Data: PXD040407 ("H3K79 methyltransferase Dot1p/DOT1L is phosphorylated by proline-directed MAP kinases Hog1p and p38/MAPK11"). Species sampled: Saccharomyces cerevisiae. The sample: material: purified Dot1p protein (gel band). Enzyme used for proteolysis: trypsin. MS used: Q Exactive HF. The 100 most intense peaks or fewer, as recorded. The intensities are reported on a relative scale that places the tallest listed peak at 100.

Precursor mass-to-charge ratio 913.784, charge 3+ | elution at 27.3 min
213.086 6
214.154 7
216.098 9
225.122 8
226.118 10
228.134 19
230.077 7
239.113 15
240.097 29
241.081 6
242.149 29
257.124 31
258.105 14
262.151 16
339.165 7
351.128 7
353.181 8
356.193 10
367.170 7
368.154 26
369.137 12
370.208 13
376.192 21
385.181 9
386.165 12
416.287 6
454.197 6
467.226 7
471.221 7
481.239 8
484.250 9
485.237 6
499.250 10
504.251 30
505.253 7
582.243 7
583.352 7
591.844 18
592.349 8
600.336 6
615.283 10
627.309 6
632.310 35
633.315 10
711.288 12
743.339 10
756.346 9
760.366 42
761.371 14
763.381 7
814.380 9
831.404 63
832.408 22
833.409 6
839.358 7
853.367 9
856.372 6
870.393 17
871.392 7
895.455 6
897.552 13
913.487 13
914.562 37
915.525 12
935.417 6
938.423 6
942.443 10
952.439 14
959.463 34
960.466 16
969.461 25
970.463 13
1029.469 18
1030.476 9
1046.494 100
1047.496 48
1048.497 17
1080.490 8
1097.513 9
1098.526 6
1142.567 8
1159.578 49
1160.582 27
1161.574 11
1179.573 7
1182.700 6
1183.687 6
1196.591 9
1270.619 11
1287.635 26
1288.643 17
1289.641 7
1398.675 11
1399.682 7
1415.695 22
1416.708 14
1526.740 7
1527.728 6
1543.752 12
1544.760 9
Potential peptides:
  LQQEQENVQVQQQLSQAQQQNSR (confident, 99%)
Explained intensity: 78%; Cleavages seen: 20 of 22; Source protein: Serine/threonine-protein kinase CBK1 (CBK1, P53894); Residues: 191-213; Residues whose order the peaks leave open: L1-Q2, S22-R23
Annotation:
214.15 → a2+
216.10 → int(SQ)
225.12 → b2-NH3+
228.13 → int(VQ)
240.10 → int(QE-H2O)
242.15 → b2+
257.12 → int(QQ)
258.11 → int(QE)
262.15 → y2+
353.18 → b3-NH3+
356.19 → int(QVQ)
368.15 → int(QQE-H2O)
370.21 → b3+
376.19 → y3+
385.18 → int(QQQ)
386.17 → int(QQE)
471.22 → int(QENV)
481.24 → b4-H2O+
484.25 → int(QVQQ)
499.25 → b4+
504.25 → y4+
505.25 → y4+ M+1
615.28 → y5-NH3+
627.31 → b5+
632.31 → y5+
633.32 → y5+ M+1
743.34 → y6-NH3+
756.35 → b6+
760.37 → y6+
761.37 → y6+ M+1
763.38 → y13-H2O++
814.38 → y7-NH3+
831.40 → y7+
832.41 → y7+ M+1
833.41 → y7+ M+2
853.37 → b7-NH3+
870.39 → b7+
871.39 → b7+ M+1
942.44 → y8-NH3+
952.44 → b8-NH3+
959.46 → y8+
960.47 → y8+ M+1
969.46 → b8+
970.46 → b8+ M+1
1029.47 → y9-NH3+
1030.48 → y9-NH3+ M+1
1046.49 → y9+
1047.50 → y9+ M+1
1048.50 → y9+ M+2
1080.49 → b9-NH3+
1097.51 → b9+
1159.58 → y10+
1160.58 → y10+ M+1
1196.59 → b10+
1270.62 → y11-NH3+
1287.64 → y11+
1288.64 → y11+ M+1
1289.64 → y11+ M+2
1398.68 → y12-NH3+
1399.68 → y12-NH3+ M+1
1415.70 → y12+
1416.71 → y12+ M+1
1543.75 → y13+
1544.76 → y13+ M+1